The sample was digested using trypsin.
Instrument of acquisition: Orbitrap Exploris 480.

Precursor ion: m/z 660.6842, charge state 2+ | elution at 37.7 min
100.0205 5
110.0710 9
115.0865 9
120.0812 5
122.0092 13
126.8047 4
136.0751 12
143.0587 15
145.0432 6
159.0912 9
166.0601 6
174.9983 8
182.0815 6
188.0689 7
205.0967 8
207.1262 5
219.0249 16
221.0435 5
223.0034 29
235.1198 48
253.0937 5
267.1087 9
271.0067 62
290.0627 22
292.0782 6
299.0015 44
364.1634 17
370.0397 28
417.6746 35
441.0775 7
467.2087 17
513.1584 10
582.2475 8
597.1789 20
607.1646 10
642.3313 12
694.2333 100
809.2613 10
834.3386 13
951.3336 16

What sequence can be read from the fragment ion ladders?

Precursor: m/z 660.6842; charge: 2+; neutral mass: 1319.354 Da.

From the C-terminus, the y series, with water plus one proton (19.018) as its origin:
y1 182.0815: +163.0637 = Y
y ion 597.1789: +415.0974 = a gap (residues unknown)
y ion 694.2333: +97.0544 = P
y ion 809.2613: +115.0280 = D
y ion 951.3336: +142.0723 = perhaps A + A
Delta (MH+ - last y): 369.03 = a gap (residues unknown)

The b series is read from the N-terminus and starts from a proton (1.007):
b2 299.0015: +297.9942 = perhaps C(+45.99) + C(+45.99)
b3 370.0397: +71.0382 = A
b4 441.0775: +71.0378 = A

Joining the ladders at b 441.0775 and y 809.2613: 71.03 = A

Together the steps give [297.9942 Da]AAADP[415.0974 Da]Y, with each open stretch written as its mass.

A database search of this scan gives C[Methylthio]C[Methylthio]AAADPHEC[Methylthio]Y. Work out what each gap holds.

297.9942: C[Methylthio]C[Methylthio], 297.994 by calculation
415.0974: HEC[Methylthio], 415.098 by calculation
Total: 1319.357 Da calculated, 1319.354 Da from the precursor.

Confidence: 99%
Ions assigned: {"y1": 182.0815, "y4": 597.1789, "y5": 694.2333, "y6": 809.2613, "y8": 951.3336, "b2": 299.0015, "b3": 370.0397, "b4": 441.0775, "a1": 122.0092, "a2": 271.0067, "internal PH-CO": 207.1262, "internal C[Methylthio]A": 221.0435, "internal PH": 235.1198, "internal HE": 267.1087, "internal C[Methylthio]AA": 292.0782, "internal PHE": 364.1634, "internal PHEC[Methylthio]": 513.1584, "imm(H)": 110.0710, "imm(Y)": 136.0751}